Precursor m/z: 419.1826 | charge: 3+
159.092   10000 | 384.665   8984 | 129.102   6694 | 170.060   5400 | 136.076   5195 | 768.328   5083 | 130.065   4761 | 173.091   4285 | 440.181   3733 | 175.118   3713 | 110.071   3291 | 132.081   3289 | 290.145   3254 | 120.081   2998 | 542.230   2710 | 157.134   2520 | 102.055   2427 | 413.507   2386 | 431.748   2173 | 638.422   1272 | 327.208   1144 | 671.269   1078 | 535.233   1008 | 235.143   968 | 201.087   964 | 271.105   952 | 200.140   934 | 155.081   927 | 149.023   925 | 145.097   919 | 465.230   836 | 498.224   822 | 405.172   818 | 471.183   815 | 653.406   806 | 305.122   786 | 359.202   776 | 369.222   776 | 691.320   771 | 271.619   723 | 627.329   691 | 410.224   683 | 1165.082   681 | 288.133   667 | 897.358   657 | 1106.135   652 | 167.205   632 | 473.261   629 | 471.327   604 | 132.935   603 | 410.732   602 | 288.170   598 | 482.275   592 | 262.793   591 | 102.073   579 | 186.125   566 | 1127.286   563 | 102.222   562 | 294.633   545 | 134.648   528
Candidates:
* WTAEPEHDDR: 99%
Elemental formula: C53H74N16O20
Mass error: -0.4 ppm
Explained intensity: 50%
Bond coverage: 9 of 9
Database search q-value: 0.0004
Protein's organism: Psylliodes chrysocephalus
Precursor neutral mass: 1254.526 Da
Stretches of unproven order: none
Assigned peaks: {"immonium W": 159.09, "y6^2": 384.67, "y6": 768.33, "internal TA": 173.09, "y7-H2O^2": 440.18, "y1": 175.12, "immonium H": 110.07, "y2": 290.15, "y4": 542.23, "immonium E": 102.06, "precursor-NH3^3": 413.51, "y5": 671.27, "y9^2": 535.23, "internal AE": 201.09, "internal TA-H2O": 155.08, "internal TA-CO": 145.10, "y3": 405.17, "y4^2": 271.62, "b2": 288.13, "y7": 897.36}

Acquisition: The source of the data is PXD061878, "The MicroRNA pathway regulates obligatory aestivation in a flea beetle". Source species: Psylliodes chrysocephalus. Protein digestion was performed with trypsin. Run on Q Exactive, fragmented with HCD.